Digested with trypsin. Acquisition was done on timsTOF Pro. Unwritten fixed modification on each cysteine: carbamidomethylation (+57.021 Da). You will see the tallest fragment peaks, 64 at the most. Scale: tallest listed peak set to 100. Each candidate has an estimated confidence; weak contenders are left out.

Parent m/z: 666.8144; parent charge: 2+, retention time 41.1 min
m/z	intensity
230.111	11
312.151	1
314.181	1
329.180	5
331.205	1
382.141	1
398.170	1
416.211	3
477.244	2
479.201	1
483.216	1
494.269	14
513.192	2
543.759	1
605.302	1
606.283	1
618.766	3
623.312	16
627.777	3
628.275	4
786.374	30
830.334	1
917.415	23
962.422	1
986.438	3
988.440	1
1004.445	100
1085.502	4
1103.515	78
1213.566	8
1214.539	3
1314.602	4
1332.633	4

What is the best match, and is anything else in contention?
TQVSMYEYGVR
Reliability: firm, 99%
Other possibilities: none

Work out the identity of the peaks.
- b2, 230.111
- b3-NH3, 312.151
- y3-NH3, 314.181
- b3, 329.180
- y3, 331.205
- int(SMY), 382.141
- b4, 416.211
- y4-NH3, 477.244
- y4, 494.269
- int(YEYG), 513.192
- y5-H2O, 605.302
- y5-NH3, 606.283
- y5, 623.312
- y6, 786.374
- y7, 917.415
- y8-H2O, 986.438
- y8, 1004.445
- y9-H2O, 1085.502
- y9, 1103.515
- y10-H2O, 1213.566
- y10-NH3, 1214.539

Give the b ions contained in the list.
b2, b3 and b4.